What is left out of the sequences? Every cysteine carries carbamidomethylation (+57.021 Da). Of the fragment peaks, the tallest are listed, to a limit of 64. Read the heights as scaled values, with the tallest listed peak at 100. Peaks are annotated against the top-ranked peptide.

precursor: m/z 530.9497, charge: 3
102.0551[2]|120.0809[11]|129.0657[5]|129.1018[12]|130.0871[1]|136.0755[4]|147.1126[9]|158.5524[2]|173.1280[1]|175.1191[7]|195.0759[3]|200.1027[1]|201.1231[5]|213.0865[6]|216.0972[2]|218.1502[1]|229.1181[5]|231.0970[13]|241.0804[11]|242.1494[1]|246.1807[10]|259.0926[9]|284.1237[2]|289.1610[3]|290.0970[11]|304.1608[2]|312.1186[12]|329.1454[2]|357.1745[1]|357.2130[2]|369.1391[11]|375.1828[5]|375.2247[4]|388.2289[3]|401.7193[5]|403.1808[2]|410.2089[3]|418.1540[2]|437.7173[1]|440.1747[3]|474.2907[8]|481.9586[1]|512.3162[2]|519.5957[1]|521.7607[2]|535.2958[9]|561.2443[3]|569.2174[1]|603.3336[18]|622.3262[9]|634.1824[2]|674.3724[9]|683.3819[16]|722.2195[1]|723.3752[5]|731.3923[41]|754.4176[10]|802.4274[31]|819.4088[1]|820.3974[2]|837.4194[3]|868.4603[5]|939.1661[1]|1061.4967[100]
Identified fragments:
102.0551	immonium E
120.0809	immonium F
175.1191	y1
289.1610	y2
357.1745	LEN internal
388.2289	y3
410.2089	y7-H2O²⁺
512.3162	b4
535.2958	y4
622.3262	y5
683.3819	b6
723.3752	y6
754.4176	b7
819.4088	y7-H2O
820.3974	y7-NH3
837.4194	y7
868.4603	b8
Plausible peptides:
1. RLLENGANTSFVNR [almost certain]
Formula: C67H111N23O22
Theoretical neutral mass: 1589.8274 Da
Backbone bonds with an ion: 9 of 13
Source protein: Bifunctional protein PutA (putA, P09546)
Residues: 556-569
Neutral mass: 1589.827 Da

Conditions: The sample was obtained from Escherichia coli. The sample: strain: chi1488 (minicell-producing); material: minicells (cell poles); extract: anti-GFP pull-down of MS2-GFP-bound RNA, on-bead tryptic digest. The digest was prepared with trypsin. Spectrometer: Q Exactive Plus. Processing: isotope clusters collapsed and converted to charge 1; other peaks left as measured.